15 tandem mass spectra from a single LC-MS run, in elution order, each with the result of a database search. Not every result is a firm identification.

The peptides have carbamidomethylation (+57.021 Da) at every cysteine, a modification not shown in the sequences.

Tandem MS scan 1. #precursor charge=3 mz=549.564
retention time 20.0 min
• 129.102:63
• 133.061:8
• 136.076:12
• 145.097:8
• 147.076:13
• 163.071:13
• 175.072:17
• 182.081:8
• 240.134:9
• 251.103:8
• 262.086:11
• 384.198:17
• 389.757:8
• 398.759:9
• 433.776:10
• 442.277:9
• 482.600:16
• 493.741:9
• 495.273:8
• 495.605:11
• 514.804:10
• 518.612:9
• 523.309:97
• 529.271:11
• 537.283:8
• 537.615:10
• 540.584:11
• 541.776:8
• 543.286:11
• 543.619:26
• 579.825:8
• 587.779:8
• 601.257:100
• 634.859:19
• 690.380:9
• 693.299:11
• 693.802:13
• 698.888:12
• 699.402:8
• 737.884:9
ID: none found

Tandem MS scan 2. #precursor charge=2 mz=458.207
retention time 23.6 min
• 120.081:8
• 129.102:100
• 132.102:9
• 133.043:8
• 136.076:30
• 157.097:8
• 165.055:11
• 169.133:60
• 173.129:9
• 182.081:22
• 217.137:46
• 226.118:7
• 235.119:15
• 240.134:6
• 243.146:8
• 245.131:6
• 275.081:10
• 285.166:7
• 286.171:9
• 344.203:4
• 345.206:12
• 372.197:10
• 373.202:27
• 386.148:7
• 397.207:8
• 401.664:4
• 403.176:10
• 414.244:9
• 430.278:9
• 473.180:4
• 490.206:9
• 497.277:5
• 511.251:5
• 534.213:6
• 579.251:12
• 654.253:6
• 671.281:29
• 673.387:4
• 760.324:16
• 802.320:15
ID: LMCNKSY 95%
Fragment annotation:
182.081: y(1) +Y
397.207: y(3) +KS
511.251: y(4) +N
671.281: y(5) +C
802.320: y(6) +M
401.664: y(6)^2
245.131: b(2) +LM
654.253: y(5)-17
217.137: a(2)
403.176: internal CNK
490.206: internal CNKS
534.213: internal MCNK
133.043: Imm-C(cam)
136.076: Imm-Y

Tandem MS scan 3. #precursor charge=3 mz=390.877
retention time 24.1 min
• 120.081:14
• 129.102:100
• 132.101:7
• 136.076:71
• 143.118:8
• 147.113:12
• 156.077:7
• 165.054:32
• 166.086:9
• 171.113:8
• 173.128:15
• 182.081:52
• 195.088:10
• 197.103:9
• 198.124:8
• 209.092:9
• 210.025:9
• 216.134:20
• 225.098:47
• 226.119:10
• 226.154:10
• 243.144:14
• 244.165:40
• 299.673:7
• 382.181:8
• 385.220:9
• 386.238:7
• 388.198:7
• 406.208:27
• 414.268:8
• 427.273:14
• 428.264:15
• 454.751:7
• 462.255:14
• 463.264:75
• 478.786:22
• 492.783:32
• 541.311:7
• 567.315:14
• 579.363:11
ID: NKYPTSKAVY 90%
Fragment annotation:
182.081: y(1) +Y
567.315: y(5)
243.144: b(2) +NK
406.208: b(3) +Y
463.264: y(4)-17
226.119: b(2)-17
388.198: b(3)-18
386.238: internal SKAV
136.076: Imm-Y

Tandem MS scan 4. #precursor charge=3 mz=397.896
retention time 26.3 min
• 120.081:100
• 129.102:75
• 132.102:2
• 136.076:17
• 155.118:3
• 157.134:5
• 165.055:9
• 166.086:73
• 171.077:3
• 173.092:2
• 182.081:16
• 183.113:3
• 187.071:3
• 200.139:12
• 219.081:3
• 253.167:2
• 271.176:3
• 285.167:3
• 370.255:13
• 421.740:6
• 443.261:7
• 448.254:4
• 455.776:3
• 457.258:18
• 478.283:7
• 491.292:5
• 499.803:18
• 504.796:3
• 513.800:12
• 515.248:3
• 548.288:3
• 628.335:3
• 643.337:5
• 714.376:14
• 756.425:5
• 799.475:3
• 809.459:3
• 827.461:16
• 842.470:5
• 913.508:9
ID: AKAKKGEEALF 95%
Fragment annotation:
166.086: y(1) +F
200.139: b(2) +AK
271.176: b(3) +A
842.470: b(8)
421.740: b(8)^2
913.508: b(9) +A
457.258: b(9)^2
513.800: b(10)^2 +L
183.113: b(2)-17
253.167: b(3)-18
448.254: b(9)-18^2
504.796: b(10)-18^2
187.071: internal GE
443.261: internal KKGE
120.081: Imm-F

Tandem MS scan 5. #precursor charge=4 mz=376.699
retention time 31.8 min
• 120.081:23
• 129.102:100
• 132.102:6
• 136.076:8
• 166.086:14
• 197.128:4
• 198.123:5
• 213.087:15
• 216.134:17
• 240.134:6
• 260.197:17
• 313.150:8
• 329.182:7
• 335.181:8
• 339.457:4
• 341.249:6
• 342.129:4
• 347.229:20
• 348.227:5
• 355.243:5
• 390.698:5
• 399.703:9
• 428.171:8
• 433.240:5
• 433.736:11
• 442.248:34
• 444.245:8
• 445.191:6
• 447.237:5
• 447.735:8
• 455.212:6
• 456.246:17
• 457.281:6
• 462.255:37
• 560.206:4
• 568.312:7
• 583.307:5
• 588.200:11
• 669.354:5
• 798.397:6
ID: KEAKPDELMDSKL 98%
Fragment annotation:
132.102: y(1) +L
260.197: y(2) +K
347.229: y(3) +S
462.255: y(4) +D
329.182: b(3) +KEA
457.281: b(4) +K
669.354: b(6) +PD
335.181: b(6)^2
798.397: b(7) +E
399.703: b(7)^2
456.246: b(8)^2 +L
444.245: y(4)-18
240.134: b(2)-18
390.698: b(7)-18^2
447.237: b(8)-18^2
447.735: b(8)-17^2
342.129: internal PDE
455.212: internal PDEL

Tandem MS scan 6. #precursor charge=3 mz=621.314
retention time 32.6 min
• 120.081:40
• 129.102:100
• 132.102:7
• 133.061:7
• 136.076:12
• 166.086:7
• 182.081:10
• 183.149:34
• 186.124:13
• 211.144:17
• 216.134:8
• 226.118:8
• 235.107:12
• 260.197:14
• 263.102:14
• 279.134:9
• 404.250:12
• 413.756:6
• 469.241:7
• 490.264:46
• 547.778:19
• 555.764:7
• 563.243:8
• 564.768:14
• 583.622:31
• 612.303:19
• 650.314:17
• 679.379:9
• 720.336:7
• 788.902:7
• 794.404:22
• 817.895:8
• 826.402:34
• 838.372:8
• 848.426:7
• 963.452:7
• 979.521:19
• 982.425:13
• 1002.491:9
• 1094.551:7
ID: LPPSATASVKMEPENKY 60%
Fragment annotation:
182.081: y(1) +Y
650.314: y(5)
826.402: y(15)^2
583.622: y(16)^3 +P
211.144: b(2) +LP
817.895: y(15)-17^2
183.149: a(2)
469.241: internal PENK
136.076: Imm-Y

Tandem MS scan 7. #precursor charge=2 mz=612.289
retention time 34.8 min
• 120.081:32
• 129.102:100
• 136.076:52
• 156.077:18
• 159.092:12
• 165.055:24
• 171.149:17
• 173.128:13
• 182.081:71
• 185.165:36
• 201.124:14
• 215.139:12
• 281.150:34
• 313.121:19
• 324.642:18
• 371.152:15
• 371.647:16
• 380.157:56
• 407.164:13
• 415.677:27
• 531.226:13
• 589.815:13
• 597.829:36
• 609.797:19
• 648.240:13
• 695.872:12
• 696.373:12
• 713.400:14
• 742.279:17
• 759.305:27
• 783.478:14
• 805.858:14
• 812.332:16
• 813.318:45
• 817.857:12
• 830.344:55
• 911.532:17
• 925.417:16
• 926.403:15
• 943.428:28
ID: QPM[Oxidation]SGNQALVY 90%
Fragment annotation:
182.081: y(1) +Y
281.150: y(2) +V
759.305: b(7)
830.344: b(8) +A
943.428: b(9) +L
742.279: b(7)-17
812.332: b(8)-18
813.318: b(8)-17
925.417: b(9)-18
926.403: b(9)-17
136.076: Imm-Y

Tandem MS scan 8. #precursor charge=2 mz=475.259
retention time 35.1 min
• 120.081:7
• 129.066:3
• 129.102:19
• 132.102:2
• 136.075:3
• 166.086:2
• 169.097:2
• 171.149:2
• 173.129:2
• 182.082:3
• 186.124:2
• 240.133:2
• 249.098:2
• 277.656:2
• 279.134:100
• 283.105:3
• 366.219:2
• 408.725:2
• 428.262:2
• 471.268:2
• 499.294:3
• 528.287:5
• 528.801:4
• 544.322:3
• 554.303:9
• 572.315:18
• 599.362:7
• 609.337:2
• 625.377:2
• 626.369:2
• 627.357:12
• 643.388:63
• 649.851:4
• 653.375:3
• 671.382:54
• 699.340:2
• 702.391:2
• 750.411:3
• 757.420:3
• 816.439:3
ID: RNSITVPY 85%
Fragment annotation:
182.082: y(1) +Y
279.134: y(2) +P
471.268: b(4)
572.315: b(5) +T
671.382: b(6) +V
554.303: b(5)-18
277.656: b(5)-18^2
653.375: b(6)-18
544.322: a(5)
643.388: a(6)
136.075: Imm-Y

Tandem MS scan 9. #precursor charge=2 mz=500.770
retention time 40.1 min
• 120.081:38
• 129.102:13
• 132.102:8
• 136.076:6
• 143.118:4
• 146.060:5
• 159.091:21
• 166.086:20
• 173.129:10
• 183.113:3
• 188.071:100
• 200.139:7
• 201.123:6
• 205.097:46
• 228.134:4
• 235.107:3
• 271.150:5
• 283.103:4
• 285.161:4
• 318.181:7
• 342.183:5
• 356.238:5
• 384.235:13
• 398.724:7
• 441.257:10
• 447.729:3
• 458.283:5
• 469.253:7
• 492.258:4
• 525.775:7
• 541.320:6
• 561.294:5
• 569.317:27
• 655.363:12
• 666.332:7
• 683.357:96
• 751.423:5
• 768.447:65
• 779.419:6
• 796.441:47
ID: RNLGQNLW 98%
Fragment annotation:
205.097: y(1) +W
318.181: y(2) +L
271.150: b(2) +RN
384.235: b(3) +L
441.257: b(4) +G
569.317: b(5) +Q
285.161: b(5)^2
683.357: b(6) +N
342.183: b(6)^2
796.441: b(7) +L
398.724: b(7)^2
666.332: b(6)-17
779.419: b(7)-17
356.238: a(3)
541.320: a(5)
655.363: a(6)
768.447: a(7)
492.258: precursor-17^2
200.139: internal NL-28
228.134: internal NL
159.091: Imm-W

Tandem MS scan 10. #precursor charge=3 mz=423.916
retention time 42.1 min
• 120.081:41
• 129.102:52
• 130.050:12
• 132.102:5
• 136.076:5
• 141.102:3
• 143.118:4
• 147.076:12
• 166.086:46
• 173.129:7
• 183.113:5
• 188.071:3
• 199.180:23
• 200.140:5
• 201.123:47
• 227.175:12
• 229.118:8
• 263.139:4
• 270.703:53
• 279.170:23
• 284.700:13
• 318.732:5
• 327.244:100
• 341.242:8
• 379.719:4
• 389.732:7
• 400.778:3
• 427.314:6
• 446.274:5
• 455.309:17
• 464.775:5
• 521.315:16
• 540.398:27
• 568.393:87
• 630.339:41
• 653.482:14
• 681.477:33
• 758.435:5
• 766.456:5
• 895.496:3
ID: DILGIKPVQRM 90%
Fragment annotation:
630.339: y(5)
758.435: y(6) +K
379.719: y(6)^2
464.775: y(8)^2 +GI
521.315: y(9)^2 +L
229.118: b(2) +DI
201.123: a(2)

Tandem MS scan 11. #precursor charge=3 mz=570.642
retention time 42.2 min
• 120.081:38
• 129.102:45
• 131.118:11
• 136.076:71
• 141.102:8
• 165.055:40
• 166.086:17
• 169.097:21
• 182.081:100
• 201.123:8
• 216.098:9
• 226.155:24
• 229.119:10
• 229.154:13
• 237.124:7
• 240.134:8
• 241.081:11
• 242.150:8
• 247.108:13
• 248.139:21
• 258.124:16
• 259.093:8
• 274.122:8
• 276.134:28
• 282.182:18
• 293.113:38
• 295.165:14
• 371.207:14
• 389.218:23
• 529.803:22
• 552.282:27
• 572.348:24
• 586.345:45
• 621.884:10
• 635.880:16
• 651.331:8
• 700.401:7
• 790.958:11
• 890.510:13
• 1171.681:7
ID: KPPPKDNIPALVEEY 99%
Fragment annotation:
182.081: y(1) +Y
226.155: b(2) +KP
389.218: b(7)^2
890.510: b(8) +I
529.803: b(10)^2 +PA
1171.681: b(11) +L
586.345: b(11)^2
635.880: b(12)^2 +V
700.401: b(13)^2 +E
293.113: y(2)-18
141.102: internal PA-28
169.097: internal PA
201.123: internal VE-28
229.119: internal VE
241.081: internal EE-18
259.093: internal EE
282.182: internal IPA
552.282: internal PPKDN
136.076: Imm-Y

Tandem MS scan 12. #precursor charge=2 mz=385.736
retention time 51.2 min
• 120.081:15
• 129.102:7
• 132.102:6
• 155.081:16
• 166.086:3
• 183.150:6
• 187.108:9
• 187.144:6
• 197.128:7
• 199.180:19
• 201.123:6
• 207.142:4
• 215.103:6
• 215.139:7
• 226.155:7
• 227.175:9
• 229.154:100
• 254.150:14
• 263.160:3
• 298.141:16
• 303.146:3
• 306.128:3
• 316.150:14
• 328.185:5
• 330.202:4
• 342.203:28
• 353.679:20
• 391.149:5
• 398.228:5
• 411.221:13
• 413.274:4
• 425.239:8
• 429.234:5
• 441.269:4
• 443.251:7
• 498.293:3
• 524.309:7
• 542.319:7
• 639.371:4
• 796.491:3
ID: LLDVTPL 90%
Fragment annotation:
132.102: y(1) +L
229.154: y(2) +P
330.202: y(3) +T
227.175: b(2) +LL
342.203: b(3) +D
441.269: b(4) +V
542.319: b(5) +T
639.371: b(6) +P
524.309: b(5)-18
199.180: a(2)
413.274: a(4)
187.108: internal DV-28
201.123: internal VT
215.103: internal DV
298.141: internal DVT-18
316.150: internal DVT
328.185: internal LDV
429.234: internal LDVT

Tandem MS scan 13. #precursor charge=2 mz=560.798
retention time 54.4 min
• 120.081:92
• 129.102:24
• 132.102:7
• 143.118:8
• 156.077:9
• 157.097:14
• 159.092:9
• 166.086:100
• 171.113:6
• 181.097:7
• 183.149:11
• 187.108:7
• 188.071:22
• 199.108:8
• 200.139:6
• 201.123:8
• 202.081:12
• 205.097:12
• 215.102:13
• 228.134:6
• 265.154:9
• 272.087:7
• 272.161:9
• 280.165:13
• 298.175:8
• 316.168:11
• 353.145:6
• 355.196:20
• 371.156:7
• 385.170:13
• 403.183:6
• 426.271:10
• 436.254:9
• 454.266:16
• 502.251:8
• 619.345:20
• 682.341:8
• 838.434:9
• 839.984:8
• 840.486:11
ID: VDSSLPTVGVF 90%
Fragment annotation:
166.086: y(1) +F
265.154: y(2) +V
619.345: y(6)
215.102: b(2) +VD
502.251: b(5) +SSL
371.156: b(4)-18
682.341: b(7)-18
838.434: b(9)-18
187.108: a(2)
129.102: internal VG-28
157.097: internal VG
171.113: internal PT-28
181.097: internal PT-18
199.108: internal PT
201.123: internal SL
280.165: internal SLP-18
298.175: internal SLP
355.196: internal PTVG
403.183: internal DSSL
454.266: internal PTVGV
120.081: Imm-F

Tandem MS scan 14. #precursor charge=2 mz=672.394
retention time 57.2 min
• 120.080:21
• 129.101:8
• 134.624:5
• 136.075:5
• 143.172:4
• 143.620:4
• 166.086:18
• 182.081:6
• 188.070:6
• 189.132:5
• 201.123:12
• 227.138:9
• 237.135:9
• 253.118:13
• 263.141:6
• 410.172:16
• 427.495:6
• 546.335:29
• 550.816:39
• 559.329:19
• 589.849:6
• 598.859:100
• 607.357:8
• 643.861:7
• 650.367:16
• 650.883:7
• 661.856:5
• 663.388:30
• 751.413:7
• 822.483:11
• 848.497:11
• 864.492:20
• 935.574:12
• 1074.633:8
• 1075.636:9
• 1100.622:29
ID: [Acetyl]-ALPRLTGALRSF 99%
Fragment annotation:
166.086: y(1) +F
253.118: y(2) +S
650.367: y(6)
751.413: y(7) +T
864.492: y(8) +L
559.329: y(10)^2 +PR
227.138: b(2) +[Acetyl]-AL
822.483: b(8)
935.574: b(9) +L
546.335: b(10)^2 +R
589.849: b(11)^2 +S
1100.622: y(10)-17
550.816: y(10)-17^2
607.357: y(11)-17^2
1074.633: b(10)-17
663.388: precursor-18^2
120.080: Imm-F
1075.636: b(10)-17 isotope

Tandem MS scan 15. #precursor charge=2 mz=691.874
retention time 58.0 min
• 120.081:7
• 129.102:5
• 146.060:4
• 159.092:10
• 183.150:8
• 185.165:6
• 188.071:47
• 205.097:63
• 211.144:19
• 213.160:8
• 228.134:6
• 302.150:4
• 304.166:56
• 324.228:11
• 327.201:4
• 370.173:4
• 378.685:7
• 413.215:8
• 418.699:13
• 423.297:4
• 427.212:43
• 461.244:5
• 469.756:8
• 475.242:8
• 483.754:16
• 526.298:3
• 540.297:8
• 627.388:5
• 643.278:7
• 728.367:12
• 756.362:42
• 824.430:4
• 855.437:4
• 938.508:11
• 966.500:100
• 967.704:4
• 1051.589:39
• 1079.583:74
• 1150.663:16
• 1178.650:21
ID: NERENLPLIVW 98%
Fragment annotation:
205.097: y(1) +W
304.166: y(2) +V
627.388: y(5) +PLI
643.278: b(5)
756.362: b(6) +L
378.685: b(6)^2
427.212: b(7)^2 +P
966.500: b(8) +L
483.754: b(8)^2
1079.583: b(9) +I
540.297: b(9)^2
1178.650: b(10) +V
370.173: b(6)-17^2
418.699: b(7)-17^2
475.242: b(8)-17^2
728.367: a(6)
938.508: a(8)
1051.589: a(9)
1150.663: a(10)
183.150: internal LP-28
185.165: internal IV-28
211.144: internal LP
213.160: internal IV
228.134: internal NL
324.228: internal LPL
423.297: internal PLIV
159.092: Imm-W

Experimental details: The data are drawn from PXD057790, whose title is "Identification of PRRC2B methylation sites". The sample was prepared from Homo sapiens. Sample conditions: strain: HEK 293T; extract: chymotrypsin digest. The digest was prepared with chymotrypsin. The measurements used Q Exactive as the mass spectrometer and HCD for fragmentation.